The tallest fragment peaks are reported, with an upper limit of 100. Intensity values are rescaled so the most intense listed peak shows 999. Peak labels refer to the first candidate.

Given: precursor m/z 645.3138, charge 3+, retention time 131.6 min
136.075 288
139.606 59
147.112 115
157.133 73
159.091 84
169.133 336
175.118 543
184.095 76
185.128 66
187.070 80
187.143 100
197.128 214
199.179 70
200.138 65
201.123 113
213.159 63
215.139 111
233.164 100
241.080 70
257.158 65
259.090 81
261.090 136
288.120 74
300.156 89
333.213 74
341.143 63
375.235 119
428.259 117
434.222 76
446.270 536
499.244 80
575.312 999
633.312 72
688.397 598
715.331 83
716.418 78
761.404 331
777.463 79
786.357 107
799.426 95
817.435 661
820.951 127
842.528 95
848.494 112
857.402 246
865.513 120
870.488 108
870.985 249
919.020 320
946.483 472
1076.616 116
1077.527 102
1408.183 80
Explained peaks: [(575.312, "y5"), (817.435, "y7"), (688.397, "y6"), (175.118, "y1"), (446.270, "y4"), (946.483, "y8"), (857.402, "b9"), (261.090, "ME internal"), (375.235, "y3"), (428.259, "y4-H2O"), (201.123, "TV internal"), (786.357, "b8"), (1077.527, "y9"), (799.426, "y7-H2O"), (300.156, "b3"), (715.331, "b7"), (259.090, "EE internal"), (187.070, "AD internal"), (499.244, "b5"), (288.120, "SEA internal"), (157.133, "a2"), (241.080, "EE-H2O internal"), (185.128, "b2"), (257.158, "y2-NH3")]
Proposed sequence: LADAQSEAAMEEIEATVR - very likely
Precursor mass error: +5.0 ppm | Intensity explained: 60% | Backbone bonds with an ion: 13 of 17 | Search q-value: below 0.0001 | Taxon: Mus musculus

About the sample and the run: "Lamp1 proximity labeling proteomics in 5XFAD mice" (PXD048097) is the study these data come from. The sample under study is from Mus musculus. Digestion enzyme: trypsin. Fragmentation: HCD; instrument: Q Exactive.